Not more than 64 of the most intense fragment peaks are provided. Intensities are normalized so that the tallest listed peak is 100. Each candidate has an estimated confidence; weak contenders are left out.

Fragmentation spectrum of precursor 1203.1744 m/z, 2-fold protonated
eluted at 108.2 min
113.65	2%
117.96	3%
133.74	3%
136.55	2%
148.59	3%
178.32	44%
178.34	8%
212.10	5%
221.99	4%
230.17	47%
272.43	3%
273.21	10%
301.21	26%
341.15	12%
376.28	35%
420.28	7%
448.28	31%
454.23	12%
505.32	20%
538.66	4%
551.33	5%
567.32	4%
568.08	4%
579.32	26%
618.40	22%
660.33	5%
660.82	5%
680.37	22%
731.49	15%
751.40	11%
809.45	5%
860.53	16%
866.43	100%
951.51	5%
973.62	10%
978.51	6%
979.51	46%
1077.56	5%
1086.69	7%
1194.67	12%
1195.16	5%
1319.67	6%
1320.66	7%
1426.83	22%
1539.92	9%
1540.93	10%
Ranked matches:
* (tmt)-AFMTADLPNELIELLEK(tmt) - near certain
Intensity explained: 80%
Bond coverage: 14 of 16
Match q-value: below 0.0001
Observed mass: 2404.334 Da
Peak labels: {"int PN": 212.10, "cleaved tag": 230.17, "a1+": 273.21, "b1+": 301.21, "int PNE": 341.15, "y1+": 376.28, "a2+": 420.28, "b2+": 448.28, "int LPNE": 454.23, "y2+": 505.32, "int PNELI": 567.32, "b3+": 579.32, "y3+": 618.40, "b4+": 680.37, "y4+": 731.49, "b5+": 751.40, "y5+": 860.53, "b6+": 866.43, "y6+": 973.62, "b7+": 979.51, "y7+": 1086.69, "prec-NH3++": 1194.67, "y10+": 1426.83, "y11+": 1539.92, "y11+ iso1": 1540.93}

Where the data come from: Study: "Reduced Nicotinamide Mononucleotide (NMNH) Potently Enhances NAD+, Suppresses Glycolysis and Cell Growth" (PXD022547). The material is from Homo sapiens. Peptides were produced with trypsin as the protease. Instrument: Orbitrap Fusion Lumos (fragmentation by HCD).